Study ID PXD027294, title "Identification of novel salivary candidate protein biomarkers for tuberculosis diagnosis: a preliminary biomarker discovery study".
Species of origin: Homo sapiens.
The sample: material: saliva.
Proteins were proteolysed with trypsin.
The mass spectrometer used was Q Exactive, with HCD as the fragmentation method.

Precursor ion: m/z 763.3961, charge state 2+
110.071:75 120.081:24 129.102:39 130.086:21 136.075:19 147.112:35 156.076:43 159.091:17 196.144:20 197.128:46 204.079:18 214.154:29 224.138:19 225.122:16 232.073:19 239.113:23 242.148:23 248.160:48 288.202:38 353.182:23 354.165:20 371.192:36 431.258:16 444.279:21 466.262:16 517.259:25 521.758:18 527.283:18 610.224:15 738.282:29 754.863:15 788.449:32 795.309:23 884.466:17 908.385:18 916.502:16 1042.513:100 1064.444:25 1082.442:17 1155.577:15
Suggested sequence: QLELPEQQEGQVK
Match confidence: probable
Not ruled out: none in contention
Molecular formula: C65H108N18O24; Intensity explained: 38%; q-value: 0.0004; Protein: Involucrin (IVL, P07476); Residues: 469-481; Protein's organism: Homo sapiens; Precursor neutral mass: 1524.778 Da; Order not fixed by the main ion series: Q1-L2, P5-E9, G10-V12
Labelled peaks: y1-H2O+ (129.10), y1-NH3+ (130.09), y1+ (147.11), a2+ (214.15), b2-H2O+ (224.14), b2-NH3+ (225.12), b2+ (242.15), b3-H2O+ (353.18), b3-NH3+ (354.17), b3+ (371.19), y4+ (431.26), b4-H2O+ (466.26), y9++ (521.76), y9+ (1042.51)